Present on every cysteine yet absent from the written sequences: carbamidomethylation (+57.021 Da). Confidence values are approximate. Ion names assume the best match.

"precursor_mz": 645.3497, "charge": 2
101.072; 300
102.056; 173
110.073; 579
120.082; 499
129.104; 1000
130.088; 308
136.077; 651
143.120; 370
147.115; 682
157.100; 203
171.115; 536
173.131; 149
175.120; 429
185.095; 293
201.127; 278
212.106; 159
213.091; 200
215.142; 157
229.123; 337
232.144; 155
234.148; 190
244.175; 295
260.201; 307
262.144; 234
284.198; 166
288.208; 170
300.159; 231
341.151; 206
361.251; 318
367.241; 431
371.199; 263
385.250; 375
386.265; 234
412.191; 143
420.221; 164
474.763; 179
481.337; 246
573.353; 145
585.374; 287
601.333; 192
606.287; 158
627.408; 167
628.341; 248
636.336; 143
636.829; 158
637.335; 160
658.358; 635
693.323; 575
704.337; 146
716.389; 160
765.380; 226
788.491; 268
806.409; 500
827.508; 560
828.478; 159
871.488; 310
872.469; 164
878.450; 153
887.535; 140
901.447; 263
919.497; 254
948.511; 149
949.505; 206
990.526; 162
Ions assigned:
693.323: y_7
171.115: b_2
806.409: y_8
175.120: y_1
385.250: internal ALLS
143.120: a_2
371.199: b_4
919.497: y_9
300.159: b_3
102.056: imm. E
420.221: y_4
990.526: y_10
637.335: p-NH3^2 M+1
636.829: p-NH3^2
606.287: y_6
636.336: p-H2O^2
Proposed sequence: AVEALLSADSASR
Confidence: 0.99
Formula: C53H92N16O21
Calculated monoisotopic mass: 1288.6623 Da
Mass error: +17.5 ppm
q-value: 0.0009
From protein: Ubiquitin carboxyl-terminal hydrolase 5 (USP5, P45974)
Taxon: Homo sapiens
Specificity: one end was not made by the enzyme
Stretches of unproven order: A1-V2, A8-D9, S10-S12

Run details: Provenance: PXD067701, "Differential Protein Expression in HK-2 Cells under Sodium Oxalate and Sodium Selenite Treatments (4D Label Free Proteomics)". The material is from Homo sapiens. Digestion protease: trypsin. MS instrument: Q Exactive | fragmentation: HCD.